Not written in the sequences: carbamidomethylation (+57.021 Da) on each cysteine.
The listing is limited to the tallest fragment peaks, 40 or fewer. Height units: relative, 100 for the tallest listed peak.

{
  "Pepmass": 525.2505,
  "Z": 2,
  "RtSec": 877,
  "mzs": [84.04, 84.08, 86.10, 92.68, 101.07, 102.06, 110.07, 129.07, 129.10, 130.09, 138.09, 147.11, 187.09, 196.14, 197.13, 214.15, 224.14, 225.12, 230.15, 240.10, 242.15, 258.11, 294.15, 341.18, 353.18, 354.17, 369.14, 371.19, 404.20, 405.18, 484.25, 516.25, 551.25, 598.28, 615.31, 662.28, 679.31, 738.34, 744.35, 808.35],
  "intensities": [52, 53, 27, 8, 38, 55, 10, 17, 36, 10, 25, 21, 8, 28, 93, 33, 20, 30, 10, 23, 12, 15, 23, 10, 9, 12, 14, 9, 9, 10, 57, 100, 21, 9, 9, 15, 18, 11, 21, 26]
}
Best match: QIEQEQM(ox)K (low); QLEQEQM(ox)K (low)
Leucine and isoleucine cannot be told apart here.
Matched peaks for the leading candidate:
| m/z | ion |
|---|---|
| 147.11 | y1 +K |
| 294.15 | y2 +M(ox) |
| 551.25 | y4 +EQ |
| 679.31 | y5 +Q |
| 808.35 | y6 +E |
| 242.15 | b2 +QI |
| 371.19 | b3 +E |
| 129.10 | y1-H2O |
| 130.09 | y1-NH3 |
| 230.15 | y2-CH4SO |
| 404.20 | y3-H2O |
| 405.18 | y3-NH3 |
| 615.31 | y5-CH4SO |
| 662.28 | y5-NH3 |
| 744.35 | y6-CH4SO |
| 224.14 | b2-H2O |
| 225.12 | b2-NH3 |
| 353.18 | b3-H2O |
| 354.17 | b3-NH3 |
| 738.34 | b6-H2O |
| 101.07 | a1 |
| 214.15 | a2 |
| 516.25 | precursor-H2O^2 |
| 240.10 | EQ-H2O internal |
| 258.11 | EQ internal |
| 84.04 | imm E-H2O |
| 84.08 | imm K-NH3 |
| 86.10 | imm L/I |
| 102.06 | imm E |

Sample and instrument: Experimental condition: method: data-dependent acquisition. Proteins were digested with trypsin. Note that fragmentation was by HCD.